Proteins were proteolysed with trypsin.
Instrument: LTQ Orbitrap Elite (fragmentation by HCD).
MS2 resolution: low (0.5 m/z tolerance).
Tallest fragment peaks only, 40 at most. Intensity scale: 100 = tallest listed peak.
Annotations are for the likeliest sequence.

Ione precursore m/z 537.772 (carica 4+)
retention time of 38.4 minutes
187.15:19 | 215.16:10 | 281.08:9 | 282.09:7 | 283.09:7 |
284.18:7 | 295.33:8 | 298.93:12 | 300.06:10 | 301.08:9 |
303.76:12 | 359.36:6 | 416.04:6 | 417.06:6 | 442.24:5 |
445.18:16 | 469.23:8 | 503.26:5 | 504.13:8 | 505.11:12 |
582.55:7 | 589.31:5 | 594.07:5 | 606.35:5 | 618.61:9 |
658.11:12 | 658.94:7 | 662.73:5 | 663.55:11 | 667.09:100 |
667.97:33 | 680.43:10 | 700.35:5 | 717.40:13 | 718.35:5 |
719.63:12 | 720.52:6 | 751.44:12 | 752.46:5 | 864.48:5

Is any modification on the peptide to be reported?
Yes, the peptide bears oxidation on M5.

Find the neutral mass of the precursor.
That works out to 2147.059 Da: (m/z − 1.00728) × 4.

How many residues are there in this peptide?
Its length is 20 residues.

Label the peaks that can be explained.
187.15 a2 | 215.16 b2 | 284.18 y2 | 295.33 b5(2+) | 442.24 b4 | 445.18 y13(3+) | 589.31 b5 | 606.35 y5-NH3 | 618.61 y12(2+) | 667.09 y13(2+) | 680.43 y6 | 700.35 b6-NH3 | 717.40 b6 | 718.35 b6 isotope | 751.44 y7 | 752.46 y7 isotope

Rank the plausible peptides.
TLLNM[+15.9949]QVPAGNELAGMAHHK - 0.99

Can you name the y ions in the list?
y2, y6, y7, y12 and y13.

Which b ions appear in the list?
b2, b4, b5 and b6.

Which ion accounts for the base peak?
The peak at m/z 667.09 is y13(2+): the last 13 residues (PAGNELAGMAHHK), charge 2+.

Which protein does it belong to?
Glucanase (Ccel_0732, B8I7V4, Ruminiclostridium cellulolyticum), residues 439 to 458.